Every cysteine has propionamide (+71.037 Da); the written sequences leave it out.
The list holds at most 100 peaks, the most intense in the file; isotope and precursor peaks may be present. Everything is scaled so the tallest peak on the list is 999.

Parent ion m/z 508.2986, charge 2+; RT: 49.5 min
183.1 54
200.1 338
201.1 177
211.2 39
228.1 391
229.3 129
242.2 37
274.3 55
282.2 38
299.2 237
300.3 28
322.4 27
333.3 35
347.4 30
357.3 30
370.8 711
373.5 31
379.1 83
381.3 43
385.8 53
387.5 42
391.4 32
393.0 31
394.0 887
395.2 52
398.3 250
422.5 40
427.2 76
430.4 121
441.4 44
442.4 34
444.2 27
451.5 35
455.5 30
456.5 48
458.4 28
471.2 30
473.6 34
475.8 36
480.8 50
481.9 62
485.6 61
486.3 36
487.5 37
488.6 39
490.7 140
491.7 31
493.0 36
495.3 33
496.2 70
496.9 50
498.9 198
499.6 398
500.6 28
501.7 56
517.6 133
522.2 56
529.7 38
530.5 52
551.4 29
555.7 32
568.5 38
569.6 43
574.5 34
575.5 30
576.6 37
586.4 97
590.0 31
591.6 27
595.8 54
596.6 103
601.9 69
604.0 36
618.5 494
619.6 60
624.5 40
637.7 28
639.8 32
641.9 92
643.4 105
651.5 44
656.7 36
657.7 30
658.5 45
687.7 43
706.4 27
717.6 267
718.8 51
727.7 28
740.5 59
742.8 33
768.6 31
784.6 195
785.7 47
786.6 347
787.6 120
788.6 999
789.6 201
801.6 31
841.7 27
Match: NIAVTSGVVR (0.99)
PTMs: none
Theoretical neutral mass: 1014.5822 Da
Share of listed intensity explained: 42%
Backbone bonds with an ion: 8 of 9
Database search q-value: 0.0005
From protein: Gamma-synuclein (SNCG, O76070)
Residues: 87-96
Taxon: Homo sapiens
Termini: one end was not made by the enzyme
Order not fixed by the main ion series: N1-I2
Explained peaks: a(2) (200.1), b(2)-NH3 (211.2), b(2) (228.1), y(2) (274.3), b(3)-NH3 (282.2), b(3) (299.2), y(3) (373.5), b(4)-NH3 (381.3), b(4) (398.3), y(4) (430.4), p-H2O 2+ (499.6), y(5) (517.6), b(6) (586.4), y(6) (618.5), y(6) iso1 (619.6), b(7) (643.4), y(7) (717.6), y(8) (788.6), y(8) iso1 (789.6), b(9) (841.7)

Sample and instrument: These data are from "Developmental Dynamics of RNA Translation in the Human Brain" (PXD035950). The sample comes from Homo sapiens. Recorded for this sample: material: neurons. Proteolysis was carried out with trypsin. The mass spectrometer used was LTQ Orbitrap Velos, with CID as the fragmentation method. Low-resolution MS/MS; allow 0.5 m/z on fragment masses.